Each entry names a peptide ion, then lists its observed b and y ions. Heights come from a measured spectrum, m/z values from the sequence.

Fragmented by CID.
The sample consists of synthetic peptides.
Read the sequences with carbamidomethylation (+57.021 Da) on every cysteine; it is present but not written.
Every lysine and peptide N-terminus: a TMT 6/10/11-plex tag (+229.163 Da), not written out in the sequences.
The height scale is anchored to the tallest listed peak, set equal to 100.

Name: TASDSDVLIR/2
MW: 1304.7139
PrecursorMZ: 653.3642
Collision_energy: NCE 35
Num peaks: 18
288.203 2 y2
331.218 7 b1
401.287 4 y3
402.255 7 b2
488.259 2 y9++
489.287 7 b3
500.355 96 y4
604.314 63 b4
615.382 4 y5
691.346 2 b5
702.414 50 y6
806.373 100 b6
817.441 7 y7
904.473 7 y8
905.441 21 b7
975.511 11 y9
1018.525 19 b8
1131.609 15 b9